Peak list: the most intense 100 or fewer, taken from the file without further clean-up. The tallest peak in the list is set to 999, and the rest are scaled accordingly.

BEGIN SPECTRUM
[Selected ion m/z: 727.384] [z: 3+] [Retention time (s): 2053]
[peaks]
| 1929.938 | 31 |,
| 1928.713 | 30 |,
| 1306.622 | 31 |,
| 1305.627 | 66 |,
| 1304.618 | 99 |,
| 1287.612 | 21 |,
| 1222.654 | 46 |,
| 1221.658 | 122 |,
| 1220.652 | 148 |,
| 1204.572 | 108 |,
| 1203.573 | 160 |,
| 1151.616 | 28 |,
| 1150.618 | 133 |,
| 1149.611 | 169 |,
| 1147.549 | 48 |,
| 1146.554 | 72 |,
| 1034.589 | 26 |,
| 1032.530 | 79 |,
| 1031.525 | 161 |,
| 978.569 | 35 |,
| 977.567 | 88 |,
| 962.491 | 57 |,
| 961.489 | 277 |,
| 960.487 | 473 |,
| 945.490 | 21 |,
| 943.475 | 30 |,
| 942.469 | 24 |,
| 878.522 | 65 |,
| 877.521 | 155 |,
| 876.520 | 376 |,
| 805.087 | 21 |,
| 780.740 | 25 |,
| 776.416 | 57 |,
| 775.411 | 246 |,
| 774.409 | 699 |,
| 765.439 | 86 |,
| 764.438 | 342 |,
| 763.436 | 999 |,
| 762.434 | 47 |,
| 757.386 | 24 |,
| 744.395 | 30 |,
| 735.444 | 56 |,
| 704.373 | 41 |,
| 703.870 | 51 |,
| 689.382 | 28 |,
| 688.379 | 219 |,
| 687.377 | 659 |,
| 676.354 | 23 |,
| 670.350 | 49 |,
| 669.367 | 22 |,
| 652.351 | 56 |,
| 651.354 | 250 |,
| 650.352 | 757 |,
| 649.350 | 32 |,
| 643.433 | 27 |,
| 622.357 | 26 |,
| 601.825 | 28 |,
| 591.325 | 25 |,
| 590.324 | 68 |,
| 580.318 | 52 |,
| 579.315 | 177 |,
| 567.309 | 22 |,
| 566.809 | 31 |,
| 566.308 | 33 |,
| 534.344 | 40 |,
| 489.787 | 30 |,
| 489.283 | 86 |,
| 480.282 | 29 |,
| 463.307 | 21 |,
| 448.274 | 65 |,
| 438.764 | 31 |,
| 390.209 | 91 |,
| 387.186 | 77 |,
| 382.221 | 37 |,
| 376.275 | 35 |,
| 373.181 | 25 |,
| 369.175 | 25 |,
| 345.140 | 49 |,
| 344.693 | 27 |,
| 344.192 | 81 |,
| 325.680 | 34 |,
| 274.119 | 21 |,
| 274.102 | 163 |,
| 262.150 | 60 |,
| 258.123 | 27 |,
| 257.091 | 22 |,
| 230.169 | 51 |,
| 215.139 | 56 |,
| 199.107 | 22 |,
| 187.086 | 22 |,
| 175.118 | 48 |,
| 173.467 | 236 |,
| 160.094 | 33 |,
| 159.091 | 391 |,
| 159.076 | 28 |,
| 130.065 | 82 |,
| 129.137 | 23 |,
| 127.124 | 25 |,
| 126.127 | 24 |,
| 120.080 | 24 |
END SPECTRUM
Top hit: [TMT6plex]-FAMAILTGDAWSPTVQSR [high, 99%]
Modified residues: a TMT 6/10/11-plex tag on the N-terminus
Molecular formula: C95[13C]4H155N24[15N]O28S
Theoretical neutral mass: 2179.1299 Da
Matched intensity: 87%
Bonds covered: 15 of 17
Species: Chaetomium thermophilum
Measured neutral mass: 2179.130 Da
Stretches of unproven order: F1-A2, T14-V15
Marked peaks: y1 = 175.12 | y2 = 262.15 | y3 = 390.21 | y5 = 590.32 | y6 = 687.38 | y6²⁺ = 344.19 | y7 = 774.41 | y8 = 960.49 | y9 = 1031.53 | y10 = 1146.55 | y11 = 1203.57 | y12 = 1304.62 | b2 = 448.27 | b3 = 579.32 | b4 = 650.35 | b5 = 763.44 | b6 = 876.52 | b7 = 977.57 | b8 = 1034.59 | b9 = 1149.61 | b10 = 1220.65 | y3-NH3 = 373.18 | y6-H2O = 669.37 | y6-NH3 = 670.35 | y7-NH3 = 757.39 | y8-H2O = 942.47 | a4 = 622.36 | a5 = 735.44 | TG internal = 159.08 | PT internal = 199.11 | LT internal = 215.14 | AW internal = 258.12 | TGD internal = 274.10 | WS internal = 274.12 | TGDA internal = 345.14 | LTGD internal = 387.19 | F immonium = 120.08 | W immonium = 159.09 | whole tag = 230.17 | reporter ion = 126.13 | reporter ion = 127.12 | reporter ion = 129.14 | W immonium M+1 = 160.09 | y6²⁺ M+1 = 344.69 | b3 M+1 = 580.32 | y5 M+1 = 591.33 | b4 M+1 = 651.35 | y6 M+1 = 688.38 | y6 M+2 = 689.38 | b5 M+1 = 764.44 | b5 M+2 = 765.44 | y7 M+1 = 775.41 | y7 M+2 = 776.42 | b6 M+1 = 877.52 | b6 M+2 = 878.52 | y8 M+1 = 961.49 | y8 M+2 = 962.49 | b7 M+1 = 978.57 | y9 M+1 = 1032.53 | y10 M+1 = 1147.55 | b9 M+1 = 1150.62 | b9 M+2 = 1151.62 | y11 M+1 = 1204.57 | b10 M+1 = 1221.66 | b10 M+2 = 1222.65 | y12 M+1 = 1305.63 | y12 M+2 = 1306.62

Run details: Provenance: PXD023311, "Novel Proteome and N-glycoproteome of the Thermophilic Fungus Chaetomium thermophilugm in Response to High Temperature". Sample origin: Thermochaetoides thermophila. Sample details: strain: CGMCC 3.17990; material: mycelium; medium: CCM medium; time: 3 days growth; temperature: 30, 50 and 55 °C mixed in one TMT set; fraction: 17. Proteins were digested with trypsin. Precursors were fragmented using HCD; instrument: Q Exactive Plus.